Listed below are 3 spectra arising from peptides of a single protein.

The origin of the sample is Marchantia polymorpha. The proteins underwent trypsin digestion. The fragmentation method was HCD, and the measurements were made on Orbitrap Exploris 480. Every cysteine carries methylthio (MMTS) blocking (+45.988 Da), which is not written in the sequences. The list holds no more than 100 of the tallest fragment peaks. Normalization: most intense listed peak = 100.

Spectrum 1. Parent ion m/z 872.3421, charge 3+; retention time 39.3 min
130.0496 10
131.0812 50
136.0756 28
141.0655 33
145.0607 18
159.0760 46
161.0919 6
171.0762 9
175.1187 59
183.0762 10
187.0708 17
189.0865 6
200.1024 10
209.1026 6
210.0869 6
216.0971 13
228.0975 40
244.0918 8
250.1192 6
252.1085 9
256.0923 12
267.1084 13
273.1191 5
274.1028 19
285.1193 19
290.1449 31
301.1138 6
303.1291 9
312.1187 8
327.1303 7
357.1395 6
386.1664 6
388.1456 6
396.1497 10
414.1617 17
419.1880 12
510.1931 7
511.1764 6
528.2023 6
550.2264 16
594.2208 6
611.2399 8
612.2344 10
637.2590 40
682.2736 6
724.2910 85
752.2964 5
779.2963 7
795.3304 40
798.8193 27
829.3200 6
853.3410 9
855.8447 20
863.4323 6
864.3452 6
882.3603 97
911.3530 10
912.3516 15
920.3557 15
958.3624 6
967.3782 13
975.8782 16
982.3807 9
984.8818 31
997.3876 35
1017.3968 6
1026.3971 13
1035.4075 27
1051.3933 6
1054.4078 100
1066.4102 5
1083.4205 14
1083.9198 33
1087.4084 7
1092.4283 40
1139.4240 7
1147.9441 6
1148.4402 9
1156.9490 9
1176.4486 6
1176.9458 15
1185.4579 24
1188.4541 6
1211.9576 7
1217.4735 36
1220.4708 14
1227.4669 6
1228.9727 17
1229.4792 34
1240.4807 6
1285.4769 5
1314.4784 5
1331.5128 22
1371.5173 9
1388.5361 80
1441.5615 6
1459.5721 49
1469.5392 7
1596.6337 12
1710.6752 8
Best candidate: GTSGENTEENHAGNYGDSASSMEDR [confident]
Peak identities:
175.1187  y1
290.1449  y2
419.1880  y3
550.2264  y4
637.2590  y5
724.2910  y6
795.3304  y7
882.3603  y8
997.3876  y9
1054.4078  y10
1217.4735  y11
1331.5128  y12
1388.5361  y13
1459.5721  y14
1596.6337  y15
798.8193  y15++
1710.6752  y16
855.8447  y16++
920.3557  y17++
984.8818  y18++
1035.4075  y19++
1092.4283  y20++
1156.9490  y21++
1185.4579  y22++
1228.9727  y23++
853.3410  y24+++
159.0760  b2
303.1291  b4
273.1191  y2-NH3
864.3452  y8-H2O
1314.4784  y12-NH3
1371.5173  y13-NH3
1441.5615  y14-H2O
911.3530  y17-H2O++
975.8782  y18-H2O++
1026.3971  y19-H2O++
1083.4205  y20-H2O++
1083.9198  y20-NH3++
1147.9441  y21-H2O++
1148.4402  y21-NH3++
1176.4486  y22-H2O++
1176.9458  y22-NH3++
1220.4708  y23-NH3++
141.0655  b2-H2O
228.0975  b3-H2O
285.1193  b4-H2O
414.1617  b5-H2O
528.2023  b6-H2O
1139.4240  b11-NH3
1211.9576  b24-H2O++
131.0812  a2
145.0607  internal SG
161.0919  internal TS-CO
171.0762  internal TS-H2O
187.0708  internal GE
189.0865  internal TS
209.1026  internal HA
216.0971  internal NT
244.0918  internal EN
252.1085  internal NH
256.0923  internal SGE-H2O
274.1028  internal SGE
301.1138  internal GEN
388.1456  internal SGEN
510.1931  internal EENH
136.0756  immonium Y
1229.4792  y23++ isotope

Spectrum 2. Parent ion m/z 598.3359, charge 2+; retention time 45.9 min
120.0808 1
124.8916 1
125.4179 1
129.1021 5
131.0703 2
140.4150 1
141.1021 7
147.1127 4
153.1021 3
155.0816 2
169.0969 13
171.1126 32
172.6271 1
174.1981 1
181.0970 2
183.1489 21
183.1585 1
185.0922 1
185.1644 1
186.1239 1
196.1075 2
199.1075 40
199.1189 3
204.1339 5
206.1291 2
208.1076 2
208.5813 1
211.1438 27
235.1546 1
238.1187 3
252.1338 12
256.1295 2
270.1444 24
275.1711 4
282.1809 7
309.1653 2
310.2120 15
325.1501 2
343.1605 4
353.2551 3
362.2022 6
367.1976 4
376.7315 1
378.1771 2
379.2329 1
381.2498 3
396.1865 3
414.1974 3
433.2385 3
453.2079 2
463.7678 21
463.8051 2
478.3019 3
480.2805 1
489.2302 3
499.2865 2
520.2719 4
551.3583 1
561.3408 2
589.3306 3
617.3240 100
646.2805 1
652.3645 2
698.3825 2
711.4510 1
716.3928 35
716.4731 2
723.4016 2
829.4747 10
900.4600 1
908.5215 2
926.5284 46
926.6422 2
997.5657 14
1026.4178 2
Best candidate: TPAPIVPSASAGK [confident]
Peak identities:
147.1127  y1
204.1339  y2
275.1711  y3
362.2022  y4
433.2385  y5
520.2719  y6
617.3240  y7
309.1653  y7++
716.3928  y8
829.4747  y9
926.5284  y10
463.7678  y10++
997.5657  y11
499.2865  y11++
199.1075  b2
270.1444  b3
367.1976  b4
480.2805  b5
129.1021  y1-H2O
186.1239  y2-H2O
698.3825  y8-H2O
908.5215  y10-H2O
181.0970  b2-H2O
252.1338  b3-H2O
561.3408  b6-H2O
171.1126  a2
589.3306  precursor-H2O++
141.1021  internal PA-CO
169.0969  internal PA
183.1489  internal PI-CO
185.0922  internal PS
211.1438  internal PI
238.1187  internal PSA-H2O
256.1295  internal PSA
282.1809  internal API
310.2120  internal PIV
343.1605  internal PSAS
379.2329  internal PAPI
381.2498  internal APIV
414.1974  internal PSASA
478.3019  internal PAPIV

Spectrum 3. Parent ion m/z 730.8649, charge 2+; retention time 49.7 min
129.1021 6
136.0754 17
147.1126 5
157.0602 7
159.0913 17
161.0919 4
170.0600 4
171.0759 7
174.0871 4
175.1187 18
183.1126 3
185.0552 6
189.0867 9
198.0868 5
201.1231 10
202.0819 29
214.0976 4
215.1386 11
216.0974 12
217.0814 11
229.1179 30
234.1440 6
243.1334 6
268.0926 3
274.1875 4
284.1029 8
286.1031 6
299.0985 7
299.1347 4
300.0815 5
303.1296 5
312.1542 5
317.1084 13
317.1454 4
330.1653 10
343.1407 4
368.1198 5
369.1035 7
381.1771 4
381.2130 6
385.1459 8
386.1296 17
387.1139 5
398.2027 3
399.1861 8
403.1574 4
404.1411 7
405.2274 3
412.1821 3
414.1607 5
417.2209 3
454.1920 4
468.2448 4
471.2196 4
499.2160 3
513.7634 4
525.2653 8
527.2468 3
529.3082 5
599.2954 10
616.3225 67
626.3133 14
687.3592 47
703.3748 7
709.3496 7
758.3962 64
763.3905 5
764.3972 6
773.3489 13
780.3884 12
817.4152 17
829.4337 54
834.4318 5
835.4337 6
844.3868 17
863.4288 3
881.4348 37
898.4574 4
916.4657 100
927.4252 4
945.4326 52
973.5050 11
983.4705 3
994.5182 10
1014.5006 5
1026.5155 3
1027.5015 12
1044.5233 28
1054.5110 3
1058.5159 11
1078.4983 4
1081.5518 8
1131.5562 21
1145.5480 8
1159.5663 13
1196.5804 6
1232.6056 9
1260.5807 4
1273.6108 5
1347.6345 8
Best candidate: IDTSQSAAAPNMVR [fairly confident]
Peak identities:
175.1187  y1
274.1875  y2
405.2274  y3
616.3225  y5
687.3592  y6
758.3962  y7
829.4337  y8
916.4657  y9
1044.5233  y10
1131.5562  y11
1232.6056  y12
1347.6345  y13
229.1179  b2
330.1653  b3
599.2954  y5-NH3
898.4574  y9-H2O
1026.5155  y10-H2O
1027.5015  y10-NH3
513.7634  y10-H2O++
312.1542  b3-H2O
399.1861  b4-H2O
527.2468  b5-H2O
201.1231  a2
161.0919  internal TS-CO
171.0759  internal TS-H2O
189.0867  internal TS
198.0868  internal SQ-H2O
216.0974  internal SQ
217.0814  internal DT
299.1347  internal TSQ-H2O
303.1296  internal SQS
317.1454  internal TSQ
343.1407  internal PNM

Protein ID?
Protein transport protein sec16 (AXG93_2490s1400, A0A176W5R0).